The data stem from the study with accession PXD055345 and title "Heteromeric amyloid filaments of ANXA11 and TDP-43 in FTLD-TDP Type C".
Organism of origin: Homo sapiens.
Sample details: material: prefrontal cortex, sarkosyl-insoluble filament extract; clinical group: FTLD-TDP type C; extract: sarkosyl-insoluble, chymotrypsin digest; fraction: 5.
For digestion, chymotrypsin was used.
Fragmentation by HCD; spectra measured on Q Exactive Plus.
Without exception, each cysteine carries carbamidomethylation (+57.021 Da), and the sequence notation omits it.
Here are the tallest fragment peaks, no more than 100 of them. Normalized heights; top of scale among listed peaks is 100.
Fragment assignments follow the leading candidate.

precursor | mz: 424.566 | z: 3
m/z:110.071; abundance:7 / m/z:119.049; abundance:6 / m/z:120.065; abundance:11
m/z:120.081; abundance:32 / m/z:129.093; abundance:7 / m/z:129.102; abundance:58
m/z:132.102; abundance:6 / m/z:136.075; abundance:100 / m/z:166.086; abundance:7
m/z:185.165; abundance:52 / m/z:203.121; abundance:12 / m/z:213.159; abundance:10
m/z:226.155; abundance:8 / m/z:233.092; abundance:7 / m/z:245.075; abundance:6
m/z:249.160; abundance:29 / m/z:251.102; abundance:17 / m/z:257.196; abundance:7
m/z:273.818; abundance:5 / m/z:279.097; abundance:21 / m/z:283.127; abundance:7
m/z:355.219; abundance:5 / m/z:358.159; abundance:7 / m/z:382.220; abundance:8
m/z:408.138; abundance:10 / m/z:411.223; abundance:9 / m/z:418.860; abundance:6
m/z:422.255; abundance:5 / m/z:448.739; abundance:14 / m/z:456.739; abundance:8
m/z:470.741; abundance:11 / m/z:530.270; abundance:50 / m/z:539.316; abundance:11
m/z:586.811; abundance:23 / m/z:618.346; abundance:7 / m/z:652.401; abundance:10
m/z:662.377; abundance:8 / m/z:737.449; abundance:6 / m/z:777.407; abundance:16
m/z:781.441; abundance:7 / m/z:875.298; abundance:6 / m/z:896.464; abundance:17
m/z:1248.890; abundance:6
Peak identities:
120.065  y1+
283.127  y2+
411.223  y3+
539.316  y4+
652.401  y5+
781.441  y6+
896.464  y7+
448.739  y7++
530.270  y8++
586.811  y9++
213.159  b2+
382.220  y6-H2O++
185.165  a2+
245.075  int. DE
251.102  int. YD-CO
257.196  int. KK
279.097  int. YD
358.159  int. DEI
408.138  int. YDE
136.075  Y immonium
Peptide candidates:
- VLYDEIKKYT, high, 99%
Mods: none
Monoisotopic mass: 1270.6809 Da
Share of listed intensity explained: 59%
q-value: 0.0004
Protein's organism: Homo sapiens
Residues the ladder does not order: none